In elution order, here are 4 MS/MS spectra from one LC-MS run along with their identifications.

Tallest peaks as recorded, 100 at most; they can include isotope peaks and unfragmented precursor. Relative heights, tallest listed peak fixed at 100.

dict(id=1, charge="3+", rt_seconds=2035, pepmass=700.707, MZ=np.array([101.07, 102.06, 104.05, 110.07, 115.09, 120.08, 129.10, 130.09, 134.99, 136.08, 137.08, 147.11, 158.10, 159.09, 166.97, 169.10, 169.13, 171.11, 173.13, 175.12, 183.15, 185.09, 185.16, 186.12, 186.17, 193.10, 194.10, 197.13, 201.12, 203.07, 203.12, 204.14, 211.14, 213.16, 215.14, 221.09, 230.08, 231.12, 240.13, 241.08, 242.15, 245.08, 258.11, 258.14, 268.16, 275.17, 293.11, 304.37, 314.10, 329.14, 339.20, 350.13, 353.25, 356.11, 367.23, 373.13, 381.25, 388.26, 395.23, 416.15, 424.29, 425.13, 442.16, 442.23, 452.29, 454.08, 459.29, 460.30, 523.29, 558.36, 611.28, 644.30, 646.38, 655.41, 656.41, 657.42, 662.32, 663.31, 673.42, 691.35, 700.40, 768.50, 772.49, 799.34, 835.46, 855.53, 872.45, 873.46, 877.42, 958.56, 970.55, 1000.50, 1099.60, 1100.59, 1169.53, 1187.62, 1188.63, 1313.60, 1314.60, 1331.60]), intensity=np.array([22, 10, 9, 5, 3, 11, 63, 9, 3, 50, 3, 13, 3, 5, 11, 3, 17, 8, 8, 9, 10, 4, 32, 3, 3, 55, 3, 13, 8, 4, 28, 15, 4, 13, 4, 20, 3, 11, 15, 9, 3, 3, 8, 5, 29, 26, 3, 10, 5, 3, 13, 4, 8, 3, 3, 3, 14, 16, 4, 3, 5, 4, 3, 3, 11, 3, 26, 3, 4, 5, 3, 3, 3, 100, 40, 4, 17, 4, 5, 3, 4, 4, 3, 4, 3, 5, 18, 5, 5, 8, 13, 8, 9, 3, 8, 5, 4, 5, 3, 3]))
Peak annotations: 147.11 = y_1 +K; 204.14 = y_2 +G; 275.17 = y_3 +A; 388.26 = y_4 +L; 459.29 = y_5 +A; 558.36 = y_6 +V; 655.41 = y_7 +P; 768.50 = y_8 +I; 855.53 = y_9 +S; 970.55 = y_10 +D; 1099.60 = y_11 +E; 221.09 = b_2 +GY; 350.13 = b_3 +E; 662.32 = b_6 +KPS; 872.45 = b_8 +PI; 1000.50 = b_9 +Q; 1331.60 = b_12 +EDS; 129.10 = y_1-H2O; 130.09 = y_1-NH3; 186.12 = y_2-H2O; 258.14 = y_3-NH3; 644.30 = b_6-H2O; 1313.60 = b_12-H2O; 193.10 = a_2; 169.13 = PV-CO internal; 171.11 = VA internal; 173.13 = SI-CO internal; 183.15 = PI-CO internal; 185.09 = PS internal; 197.13 = PV internal; 201.12 = SI internal; 203.07 = DS internal; 211.14 = PI internal; 242.15 = IQ internal; 245.08 = ED internal; 258.11 = QE internal; 268.16 = PVA internal; 293.11 = YE internal; 339.20 = PIQ internal; 373.13 = QED internal; 381.25 = IPVA internal; 395.23 = PSPI internal; 442.23 = EKPS internal; 452.29 = PVALA internal; 523.29 = PSPIQ internal; 101.07 = immonium Q; 102.06 = immonium E; 136.08 = immonium Y; 137.08 = immonium Y isotope; 194.10 = a_2 isotope; 460.30 = y_5 isotope; 656.41 = y_7 isotope; 657.42 = y_7 2nd isotope; 873.46 = b_8 isotope; 1100.59 = y_11 isotope; 1314.60 = b_12-H2O isotope
Suggested sequence: GYEKPSPIQEDSIPVALAGK selected as M+1 [0.99]
Formula: C94H151N23O31
Calculated monoisotopic mass: 2098.0946 Da
Intensity explained: 73%
Bonds covered: 15 of 19
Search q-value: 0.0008
Protein: Helicase ATP-binding domain-containing protein (PCOR1329_LOCUS14244, A0ABN9QR87)
Precursor neutral mass: 2099.099 Da (M+1 peak)
Residues the ladder does not order: G1-Y2, K4-S6, P7-I8

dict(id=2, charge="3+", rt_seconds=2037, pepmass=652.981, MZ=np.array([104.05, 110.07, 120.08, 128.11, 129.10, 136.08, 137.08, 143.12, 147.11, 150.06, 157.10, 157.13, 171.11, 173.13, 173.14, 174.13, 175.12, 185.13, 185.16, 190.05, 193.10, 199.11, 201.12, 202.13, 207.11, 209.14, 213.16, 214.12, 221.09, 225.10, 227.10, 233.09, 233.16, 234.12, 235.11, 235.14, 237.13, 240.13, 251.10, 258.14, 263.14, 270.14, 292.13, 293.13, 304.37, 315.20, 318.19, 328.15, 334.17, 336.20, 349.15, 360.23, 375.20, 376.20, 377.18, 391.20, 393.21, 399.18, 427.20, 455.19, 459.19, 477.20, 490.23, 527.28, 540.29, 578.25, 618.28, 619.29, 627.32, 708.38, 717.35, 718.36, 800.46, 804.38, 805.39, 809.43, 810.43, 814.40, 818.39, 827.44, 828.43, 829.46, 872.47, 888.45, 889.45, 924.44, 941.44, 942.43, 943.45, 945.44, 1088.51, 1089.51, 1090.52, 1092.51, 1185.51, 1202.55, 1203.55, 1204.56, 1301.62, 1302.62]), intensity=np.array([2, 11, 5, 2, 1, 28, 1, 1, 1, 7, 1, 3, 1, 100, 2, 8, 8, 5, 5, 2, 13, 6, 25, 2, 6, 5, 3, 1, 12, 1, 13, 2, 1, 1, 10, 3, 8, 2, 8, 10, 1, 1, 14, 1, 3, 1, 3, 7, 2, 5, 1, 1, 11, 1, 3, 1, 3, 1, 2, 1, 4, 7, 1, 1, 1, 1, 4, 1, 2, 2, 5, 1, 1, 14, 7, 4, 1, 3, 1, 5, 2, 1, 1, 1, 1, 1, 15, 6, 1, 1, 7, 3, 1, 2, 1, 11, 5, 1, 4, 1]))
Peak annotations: 175.12 = y_1 +R; 375.20 = y_3 +AE; 490.23 = y_4 +D; 618.28 = y_5 +Q; 717.35 = y_6 +V; 804.38 = y_7 +S; 941.44 = y_8 +H; 1088.51 = y_9 +F; 1202.55 = y_10 +N; 1301.62 = y_11 +V; 201.12 = b_2 +SL; 258.14 = b_3 +G; 240.13 = b_3-H2O; 173.13 = a_2; 143.12 = LG-CO internal; 171.11 = LG internal; 193.10 = GY-CO internal; 207.11 = YA-CO internal; 214.12 = VN internal; 221.09 = GY internal; 225.10 = HS internal; 235.11 = YA internal; 235.14 = YV-CO internal; 263.14 = YV internal; 292.13 = GYA internal; 334.17 = LGY internal; 377.18 = YVN internal; 399.18 = NFH internal; 455.19 = GYAY internal; 110.07 = immonium H; 120.08 = immonium F; 136.08 = immonium Y; 137.08 = immonium Y isotope; 174.13 = a_2 isotope; 202.13 = b_2 isotope; 293.13 = GYA internal isotope; 619.29 = y_5 isotope; 805.39 = y_7 isotope; 1089.51 = y_9 isotope; 1090.52 = y_9 2nd isotope; 1203.55 = y_10 isotope; 1204.56 = y_10 2nd isotope; 1302.62 = y_11 isotope
Suggested sequence: SLGYAYVNFHSVQDAER selected as M+1 [0.99]
Formula: C87H126N24O28
Calculated monoisotopic mass: 1954.9173 Da
Intensity explained: 70%
Bonds covered: 12 of 16
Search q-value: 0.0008
Precursor neutral mass: 1955.921 Da (M+1 peak)
Residues the ladder does not order: S1-L2, Y4-Y6, A15-E16

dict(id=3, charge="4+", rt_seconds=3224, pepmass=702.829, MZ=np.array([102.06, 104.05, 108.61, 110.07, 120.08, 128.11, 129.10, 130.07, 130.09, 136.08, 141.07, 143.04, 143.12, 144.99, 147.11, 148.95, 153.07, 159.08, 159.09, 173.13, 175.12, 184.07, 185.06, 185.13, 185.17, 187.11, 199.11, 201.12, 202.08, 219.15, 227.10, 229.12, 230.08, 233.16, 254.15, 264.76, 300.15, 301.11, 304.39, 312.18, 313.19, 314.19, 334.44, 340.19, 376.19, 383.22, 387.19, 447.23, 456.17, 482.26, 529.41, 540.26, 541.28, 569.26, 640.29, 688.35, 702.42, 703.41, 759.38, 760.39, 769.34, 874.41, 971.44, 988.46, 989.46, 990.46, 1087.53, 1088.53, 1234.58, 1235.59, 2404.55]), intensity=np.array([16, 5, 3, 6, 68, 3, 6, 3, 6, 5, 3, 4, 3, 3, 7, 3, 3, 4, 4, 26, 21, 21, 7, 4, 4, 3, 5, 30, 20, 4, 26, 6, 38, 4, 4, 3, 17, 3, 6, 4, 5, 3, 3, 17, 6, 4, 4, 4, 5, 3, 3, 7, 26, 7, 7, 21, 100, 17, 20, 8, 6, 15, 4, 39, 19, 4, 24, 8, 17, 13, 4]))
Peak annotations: 175.12 = y_1 +R; 312.18 = y_2 +H; 383.22 = y_3 +A; 541.28 = y_5 +GT; 688.35 = y_6 +F; 759.38 = y_7 +A; 874.41 = y_8 +D; 988.46 = y_9 +N; 1087.53 = y_10 +V; 1234.58 = y_11 +F; 230.08 = b_2 +ND; 456.17 = b_4 +PE; 569.26 = b_5 +L; 640.29 = b_6 +A; 769.34 = b_7 +E; 971.44 = y_9-NH3; 202.08 = a_2; 141.07 = AS-H2O internal; 159.08 = AS internal; 173.13 = SL-CO internal; 185.13 = LA internal; 199.11 = PE-CO internal; 201.12 = SL internal; 227.10 = PE internal; 229.12 = DL internal; 300.15 = LAD internal; 301.11 = NDA internal; 340.19 = PEL internal; 376.19 = DLF internal; 387.19 = SLAD internal; 540.26 = PELAE internal; 102.06 = immonium E; 104.05 = immonium M; 110.07 = immonium H; 120.08 = immonium F; 760.39 = y_7 isotope; 989.46 = y_9 isotope; 990.46 = y_9 2nd isotope; 1088.53 = y_10 isotope; 1235.59 = y_11 isotope
Suggested sequence: NDPELAESM[Oxidation]ASLADLFVNDAFGTAHR selected as M+1 [0.99]
Formula: C120H183N33O43S
Calculated monoisotopic mass: 2806.2868 Da
Intensity explained: 70%
Bonds covered: 15 of 25
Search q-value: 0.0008
Precursor neutral mass: 2807.287 Da (M+1 peak)
Residues the ladder does not order: N1-D2, P3-E4, S8-L15, G22-T23

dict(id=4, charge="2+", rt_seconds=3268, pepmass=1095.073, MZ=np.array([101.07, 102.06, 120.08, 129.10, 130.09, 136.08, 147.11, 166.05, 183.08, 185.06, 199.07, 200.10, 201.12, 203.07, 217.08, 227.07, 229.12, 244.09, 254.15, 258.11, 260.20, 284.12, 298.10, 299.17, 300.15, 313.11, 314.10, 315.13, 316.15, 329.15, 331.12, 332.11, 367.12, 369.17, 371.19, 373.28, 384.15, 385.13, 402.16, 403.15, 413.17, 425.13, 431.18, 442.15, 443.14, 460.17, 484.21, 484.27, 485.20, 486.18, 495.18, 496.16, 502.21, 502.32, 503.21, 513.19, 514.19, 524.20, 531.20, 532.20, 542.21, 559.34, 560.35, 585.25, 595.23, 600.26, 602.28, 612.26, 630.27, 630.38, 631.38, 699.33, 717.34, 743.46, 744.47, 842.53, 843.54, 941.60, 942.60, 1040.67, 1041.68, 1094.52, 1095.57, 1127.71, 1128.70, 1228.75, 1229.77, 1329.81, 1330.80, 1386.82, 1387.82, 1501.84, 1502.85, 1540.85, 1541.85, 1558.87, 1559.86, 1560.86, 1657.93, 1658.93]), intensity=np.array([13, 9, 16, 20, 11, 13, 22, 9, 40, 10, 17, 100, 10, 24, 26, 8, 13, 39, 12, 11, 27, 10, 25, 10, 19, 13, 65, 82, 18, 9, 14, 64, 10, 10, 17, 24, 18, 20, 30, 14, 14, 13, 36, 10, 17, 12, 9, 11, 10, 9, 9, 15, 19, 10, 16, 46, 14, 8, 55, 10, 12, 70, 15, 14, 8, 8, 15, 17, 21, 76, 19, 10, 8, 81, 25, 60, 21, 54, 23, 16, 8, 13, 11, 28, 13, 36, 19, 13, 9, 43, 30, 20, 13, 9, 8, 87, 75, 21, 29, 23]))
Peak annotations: 147.11 = y_1 +K; 260.20 = y_2 +L; 373.28 = y_3 +L; 502.32 = y_4 +E; 559.34 = y_5 +G; 630.38 = y_6 +A; 743.46 = y_7 +L; 842.53 = y_8 +V; 941.60 = y_9 +V; 1040.67 = y_10 +V; 1127.71 = y_11 +S; 1228.75 = y_12 +T; 1386.82 = y_14 +GT; 1501.84 = y_15 +D; 1558.87 = y_16 +G; 1657.93 = y_17 +V; 200.10 = b_2 +AQ; 315.13 = b_3 +D; 402.16 = b_4 +S; 531.20 = b_5 +E; 630.27 = b_6 +V; 129.10 = y_1-H2O; 130.09 = y_1-NH3; 1540.85 = y_16-H2O; 183.08 = b_2-NH3; 298.10 = b_3-NH3; 384.15 = b_4-H2O; 513.19 = b_5-H2O; 612.26 = b_6-H2O; 503.21 = a_5; 602.28 = a_6; 185.06 = DS-H2O internal; 199.07 = SE-H2O internal; 201.12 = EV-CO internal; 203.07 = DS internal; 217.08 = SE internal; 229.12 = EV internal; 244.09 = QD internal; 258.11 = AGE internal; 300.15 = GEL internal; 313.11 = QDS-H2O internal; 314.10 = DSE-H2O internal; 316.15 = SEV internal; 329.15 = VGDG internal; 331.12 = QDS internal; 332.11 = DSE internal; 371.19 = LAGE internal; 431.18 = DSEV internal; 460.17 = QDSE internal; 101.07 = immonium Q; 102.06 = immonium E; 514.19 = b_5-H2O isotope; 532.20 = b_5 isotope; 560.35 = y_5 isotope; 631.38 = y_6 isotope; 744.47 = y_7 isotope; 843.54 = y_8 isotope; 942.60 = y_9 isotope; 1041.68 = y_10 isotope; 1128.70 = y_11 isotope; 1387.82 = y_14 isotope; 1502.85 = y_15 isotope; 1541.85 = y_16-H2O isotope; 1559.86 = y_16 isotope; 1560.86 = y_16 2nd isotope; 1658.93 = y_17 isotope
Suggested sequence: AQDSEVGDGTTSVVVLAGELLK selected as M+1 [0.99]
Formula: C93H158N24O36
Calculated monoisotopic mass: 2187.1271 Da
Intensity explained: 83%
Bonds covered: 19 of 21
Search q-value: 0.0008
Protein: CCT-eta (PCOR1329_LOCUS71516, A0ABN9WXP4)
Precursor neutral mass: 2188.131 Da (M+1 peak)
Residues the ladder does not order: A1-Q2, G9-T10

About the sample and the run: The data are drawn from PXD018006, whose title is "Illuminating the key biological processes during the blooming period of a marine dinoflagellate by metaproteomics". The sample was prepared from Prorocentrum donghaiense. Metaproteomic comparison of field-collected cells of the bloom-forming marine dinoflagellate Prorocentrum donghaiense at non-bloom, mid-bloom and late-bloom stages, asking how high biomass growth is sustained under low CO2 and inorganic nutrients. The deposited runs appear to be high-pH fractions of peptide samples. Experimental condition: material: cells (field phytoplankton); setting: coastal sea, dinoflagellate bloom area; extract: tryptic peptides, high-pH reversed-phase fraction. Cleavage enzyme: trypsin. Recorded with HCD fragmentation (instrument: Q Exactive HF).